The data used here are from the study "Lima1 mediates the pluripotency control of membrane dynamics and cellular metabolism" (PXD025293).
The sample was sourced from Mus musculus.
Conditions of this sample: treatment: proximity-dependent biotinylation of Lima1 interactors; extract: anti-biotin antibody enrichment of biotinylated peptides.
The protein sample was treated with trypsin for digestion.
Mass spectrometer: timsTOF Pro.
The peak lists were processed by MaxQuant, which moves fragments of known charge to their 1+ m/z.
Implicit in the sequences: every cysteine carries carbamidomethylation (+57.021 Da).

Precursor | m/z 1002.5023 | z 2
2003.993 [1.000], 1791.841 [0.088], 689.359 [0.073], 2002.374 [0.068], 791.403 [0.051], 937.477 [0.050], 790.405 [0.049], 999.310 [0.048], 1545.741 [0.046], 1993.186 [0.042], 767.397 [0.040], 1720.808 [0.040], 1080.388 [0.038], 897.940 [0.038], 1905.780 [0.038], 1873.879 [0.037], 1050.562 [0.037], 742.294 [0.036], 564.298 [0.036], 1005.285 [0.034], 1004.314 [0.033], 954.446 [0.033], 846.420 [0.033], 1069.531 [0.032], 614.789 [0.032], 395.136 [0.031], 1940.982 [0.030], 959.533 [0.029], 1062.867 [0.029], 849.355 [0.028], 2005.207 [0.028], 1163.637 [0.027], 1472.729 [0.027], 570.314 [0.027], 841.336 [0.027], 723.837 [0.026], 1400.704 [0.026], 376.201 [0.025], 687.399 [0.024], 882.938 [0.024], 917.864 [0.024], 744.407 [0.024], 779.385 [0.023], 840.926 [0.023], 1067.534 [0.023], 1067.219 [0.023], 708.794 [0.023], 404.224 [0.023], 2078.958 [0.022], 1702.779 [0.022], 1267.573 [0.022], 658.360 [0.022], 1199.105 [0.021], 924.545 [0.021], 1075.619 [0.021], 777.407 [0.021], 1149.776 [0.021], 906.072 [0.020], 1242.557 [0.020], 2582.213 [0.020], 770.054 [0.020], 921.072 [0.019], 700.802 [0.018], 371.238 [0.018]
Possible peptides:
* IVAYCSM[Oxidation]ILFTSLNAER, secure, 99%
Modified residues: oxidation on M7
Molecular formula: C88H142N22O27S2
Calculated monoisotopic mass: 2002.9856 Da
Precursor error: +2.2 ppm
Matched intensity: 50%
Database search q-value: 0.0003
Ions assigned: 2003.993: precursor, 1791.841: y15, 689.359: y6, 937.477: y8, 790.405: y7, 1720.808: y14, 1873.879: y16-NH3, 1050.562: y9, 954.446: b8, 1163.637: y10, 779.385: y13^2, 1067.534: b9, 1702.779: y14-H2O